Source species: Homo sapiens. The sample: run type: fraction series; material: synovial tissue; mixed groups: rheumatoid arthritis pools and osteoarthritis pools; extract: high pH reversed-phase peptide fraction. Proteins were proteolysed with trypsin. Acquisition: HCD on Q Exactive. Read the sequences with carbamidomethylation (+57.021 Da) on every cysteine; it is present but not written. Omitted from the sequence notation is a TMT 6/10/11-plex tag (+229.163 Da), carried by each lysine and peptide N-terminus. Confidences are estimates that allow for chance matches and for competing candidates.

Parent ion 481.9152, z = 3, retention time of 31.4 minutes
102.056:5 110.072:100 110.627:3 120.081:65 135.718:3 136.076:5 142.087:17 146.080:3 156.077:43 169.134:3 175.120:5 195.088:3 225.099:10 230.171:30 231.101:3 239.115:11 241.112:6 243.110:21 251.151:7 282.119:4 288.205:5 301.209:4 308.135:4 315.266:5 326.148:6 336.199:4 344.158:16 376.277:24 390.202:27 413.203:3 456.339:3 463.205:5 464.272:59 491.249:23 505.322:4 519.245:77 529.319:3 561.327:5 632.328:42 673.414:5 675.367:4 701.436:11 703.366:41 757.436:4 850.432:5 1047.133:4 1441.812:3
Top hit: CELAFLHTSH, almost certain
Modifications: only the fixed ones; Chemical formula: C61[13C]4H99N16[15N]O18S; Matched intensity: 73%; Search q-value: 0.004; Taxon: Homo sapiens; Cleavage: one end was not made by the enzyme
Fragment annotation: 156.077 [y1], 243.110 [y2], 344.158 [y3], 241.112 [y4²⁺], 390.202 [b1], 519.245 [b2], 632.328 [b3], 703.366 [b4], 850.432 [b5], 225.099 [y2-H2O], 326.148 [y3-H2O], 463.205 [y4-H2O], 491.249 [a2], 675.367 [a4], 239.115 [int HT], 251.151 [int LH], 102.056 [immonium E], 110.072 [immonium H], 120.081 [immonium F], 230.171 [intact tag]